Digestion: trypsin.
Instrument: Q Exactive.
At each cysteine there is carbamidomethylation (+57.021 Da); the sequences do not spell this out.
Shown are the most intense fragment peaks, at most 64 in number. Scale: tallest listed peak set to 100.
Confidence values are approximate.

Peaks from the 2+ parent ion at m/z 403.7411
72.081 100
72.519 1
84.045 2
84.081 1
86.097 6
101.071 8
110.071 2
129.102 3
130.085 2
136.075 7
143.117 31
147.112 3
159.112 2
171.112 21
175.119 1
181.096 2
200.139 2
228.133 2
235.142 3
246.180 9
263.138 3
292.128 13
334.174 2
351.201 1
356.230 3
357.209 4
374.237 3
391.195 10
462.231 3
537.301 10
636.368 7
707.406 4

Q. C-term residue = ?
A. K, lysine.

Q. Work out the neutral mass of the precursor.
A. The m/z less the proton mass (1.00728), all multiplied by 2, is 805.468 Da.

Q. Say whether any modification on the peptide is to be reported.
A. None.

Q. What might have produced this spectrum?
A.
#1 VAVYQVK [almost certain]

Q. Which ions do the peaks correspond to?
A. 147.112: y1; 246.180: y2; 374.237: y3; 537.301: y4; 636.368: y5; 707.406: y6; 171.112: b2; 129.102: y1-H2O; 130.085: y1-NH3; 356.230: y3-H2O; 357.209: y3-NH3; 143.117: a2; 200.139: int QV-CO; 228.133: int QV; 235.142: int VY-CO; 263.138: int VY; 292.128: int YQ; 334.174: int AVY; 391.195: int VYQ; 462.231: int AVYQ; 72.081: immonium V; 84.045: immonium Q-NH3; 84.081: immonium K-NH3; 101.071: immonium Q; 136.075: immonium Y

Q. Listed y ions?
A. y1, y2, y3, y4, y5 and y6.

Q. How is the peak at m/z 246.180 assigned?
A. At m/z 246.180 the ion is y2, which denotes the last 2 residues (VK), charge 1+.

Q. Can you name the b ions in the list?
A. b2.